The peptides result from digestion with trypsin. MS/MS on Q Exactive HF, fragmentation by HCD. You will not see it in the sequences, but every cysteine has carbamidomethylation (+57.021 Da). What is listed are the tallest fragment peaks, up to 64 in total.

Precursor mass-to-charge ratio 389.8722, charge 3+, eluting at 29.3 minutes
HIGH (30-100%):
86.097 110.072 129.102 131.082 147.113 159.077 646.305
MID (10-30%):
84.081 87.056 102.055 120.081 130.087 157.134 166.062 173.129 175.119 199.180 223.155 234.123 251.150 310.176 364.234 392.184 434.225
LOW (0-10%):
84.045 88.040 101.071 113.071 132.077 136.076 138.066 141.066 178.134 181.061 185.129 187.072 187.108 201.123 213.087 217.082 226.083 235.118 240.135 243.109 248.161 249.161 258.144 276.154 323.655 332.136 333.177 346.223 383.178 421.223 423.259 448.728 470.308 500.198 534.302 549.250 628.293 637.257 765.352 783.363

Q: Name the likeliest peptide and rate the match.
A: SAILHPDTGEK
How sure: 99%
Other contenders: none

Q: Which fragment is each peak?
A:
- y1, 147.11
- y2, 276.15
- y3, 333.18
- y4, 434.23
- y5, 549.25
- y6, 646.31
- y6 2+, 323.66
- y7, 783.36
- y7 2+, 392.18
- y8 2+, 448.73
- b2, 159.08
- y1-H2O, 129.10
- y1-NH3, 130.09
- y2-H2O, 258.14
- y6-H2O, 628.29
- y7-H2O, 765.35
- y7-H2O 2+, 383.18
- b2-H2O, 141.07
- a2, 131.08
- internal AI-CO, 157.13
- internal AI, 185.13
- internal GE, 187.07
- internal PD, 213.09
- internal DT, 217.08
- internal LH-CO, 223.16
- internal HP, 235.12
- internal LH, 251.15
- internal ILH, 364.23
- internal PDTGE, 500.20
- E-H2O immonium, 84.05
- K-NH3 immonium, 84.08
- L/I immonium, 86.10
- D immonium, 88.04
- E immonium, 102.06
- H immonium, 110.07

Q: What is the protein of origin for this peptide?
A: Sideroflexin-5 (sfxn-5, Q5FC79, Caenorhabditis elegans), residues 82 to 92.